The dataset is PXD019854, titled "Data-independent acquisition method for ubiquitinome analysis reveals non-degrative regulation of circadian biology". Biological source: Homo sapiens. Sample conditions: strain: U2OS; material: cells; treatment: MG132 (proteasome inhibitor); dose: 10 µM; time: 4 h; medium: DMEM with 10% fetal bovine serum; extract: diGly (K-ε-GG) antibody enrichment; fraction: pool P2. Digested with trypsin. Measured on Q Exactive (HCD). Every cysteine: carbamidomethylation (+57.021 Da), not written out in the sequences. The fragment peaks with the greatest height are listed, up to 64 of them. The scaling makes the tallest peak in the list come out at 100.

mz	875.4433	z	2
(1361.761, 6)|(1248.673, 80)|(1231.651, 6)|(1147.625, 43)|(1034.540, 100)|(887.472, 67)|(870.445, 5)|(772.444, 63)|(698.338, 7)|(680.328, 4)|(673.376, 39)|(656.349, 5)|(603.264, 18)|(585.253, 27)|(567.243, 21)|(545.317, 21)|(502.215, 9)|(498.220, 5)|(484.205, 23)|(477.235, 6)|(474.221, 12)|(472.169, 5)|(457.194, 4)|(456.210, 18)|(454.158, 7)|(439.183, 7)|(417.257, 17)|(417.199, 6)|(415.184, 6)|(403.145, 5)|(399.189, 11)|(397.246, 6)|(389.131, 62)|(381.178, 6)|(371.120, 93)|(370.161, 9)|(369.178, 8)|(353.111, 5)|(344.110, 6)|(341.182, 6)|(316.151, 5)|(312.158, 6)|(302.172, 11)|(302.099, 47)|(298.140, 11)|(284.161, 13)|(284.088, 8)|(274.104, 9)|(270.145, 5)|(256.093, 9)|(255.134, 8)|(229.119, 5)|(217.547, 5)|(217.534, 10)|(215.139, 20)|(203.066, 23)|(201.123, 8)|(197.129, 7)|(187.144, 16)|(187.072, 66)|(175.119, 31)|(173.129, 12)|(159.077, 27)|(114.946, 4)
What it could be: {"DADSITLFDVQQK(+114.04)R": "99%"}
Chemical formula: C74H120N22O27 | Calculated monoisotopic mass: 1748.8693 Da | Mass error: +1.6 ppm | Intensity explained: 84% | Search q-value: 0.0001 | Source protein: Coatomer subunit alpha (COPA, P53621) | Residues: 468-481 | Protein's organism: Homo sapiens | Measured neutral mass: 1748.872 Da
Ions assigned:
175.119: y1
417.257: y2
545.317: y3
673.376: y4
772.444: y5
887.472: y6
1034.540: y7
1147.625: y8
1248.673: y9
1361.761: y10
187.072: b2
302.099: b3
389.131: b4
502.215: b5
603.264: b6
656.349: y4-NH3
870.445: y6-NH3
1231.651: y9-NH3
284.088: b3-H2O
371.120: b4-H2O
484.205: b5-H2O
585.253: b6-H2O
698.338: b7-H2O
159.077: a2
274.104: a3
474.221: a5
173.129: int SI-CO
187.144: int IT-CO
197.129: int IT-H2O
201.123: int SI
203.066: int DS
215.139: int IT
284.161: int SIT-H2O
298.140: int DSI-H2O
302.172: int SIT
316.151: int DSI
417.199: int DSIT
477.235: int TLFD